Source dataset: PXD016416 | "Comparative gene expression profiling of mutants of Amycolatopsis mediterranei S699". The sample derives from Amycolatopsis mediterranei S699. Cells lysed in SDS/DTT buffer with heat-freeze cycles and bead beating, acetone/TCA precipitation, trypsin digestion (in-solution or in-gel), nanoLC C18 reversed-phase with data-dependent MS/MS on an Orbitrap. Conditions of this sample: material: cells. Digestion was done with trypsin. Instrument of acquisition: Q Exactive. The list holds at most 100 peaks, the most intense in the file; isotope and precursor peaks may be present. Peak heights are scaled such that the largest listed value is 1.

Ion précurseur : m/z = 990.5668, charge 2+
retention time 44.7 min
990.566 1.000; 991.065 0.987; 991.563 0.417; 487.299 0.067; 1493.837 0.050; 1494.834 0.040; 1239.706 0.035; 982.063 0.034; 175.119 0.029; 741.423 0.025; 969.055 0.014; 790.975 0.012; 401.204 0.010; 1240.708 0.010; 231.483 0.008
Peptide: ASLELARPGTAIVVDNVVR - tentative, 60%
Peaks accounted for:
y1: 175.119
b4: 401.204
y4: 487.299
b7: 741.423
p^2: 990.566
p^2+i: 991.065
p^2+2i: 991.563
y12: 1239.706
y12+i: 1240.708
b15: 1493.837
b15+i: 1494.834